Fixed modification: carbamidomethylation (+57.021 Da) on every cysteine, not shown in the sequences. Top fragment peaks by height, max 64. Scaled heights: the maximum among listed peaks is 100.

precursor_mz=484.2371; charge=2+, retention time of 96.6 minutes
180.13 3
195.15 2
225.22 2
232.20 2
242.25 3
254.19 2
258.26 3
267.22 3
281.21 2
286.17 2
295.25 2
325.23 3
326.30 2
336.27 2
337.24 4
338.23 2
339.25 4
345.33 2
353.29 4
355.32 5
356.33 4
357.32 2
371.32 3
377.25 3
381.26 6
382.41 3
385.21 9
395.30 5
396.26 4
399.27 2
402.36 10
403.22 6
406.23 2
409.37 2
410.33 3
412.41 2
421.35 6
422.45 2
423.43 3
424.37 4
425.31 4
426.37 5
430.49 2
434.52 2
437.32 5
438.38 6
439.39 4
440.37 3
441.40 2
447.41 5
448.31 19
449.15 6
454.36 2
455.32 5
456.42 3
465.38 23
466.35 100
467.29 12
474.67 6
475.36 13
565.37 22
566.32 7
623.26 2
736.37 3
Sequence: (fo)-GMSVYGLGR
Reliability: likely
Not ruled out: GMS(fo)VYGLGR (unlikely)
Too few site-determining ions to place the modification firmly.
Protein match: Calponin-3 (CNN3, Q15417)
Measured neutral mass: 966.460 Da
Ion assignments (first sequence): 232.20 -> y2 | 286.17 -> b3-H2O | 385.21 -> b4-H2O or y4-NH3 | 402.36 -> y4 | 475.36 -> prec-H2O^2 | 565.37 -> y5 | 736.37 -> b7

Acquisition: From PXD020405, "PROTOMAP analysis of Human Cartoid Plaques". The biological source of the sample is Homo sapiens. Sample conditions: material: carotid atherosclerotic plaque tissue; clinical group: carotid atherosclerosis; method: SDS-PAGE in-gel tryptic digest, label-free LC-MS/MS; fraction: gel band 14. Digestion protease: trypsin. Fragmentation | CID. The fragment scans are low resolution (about ±0.5 m/z).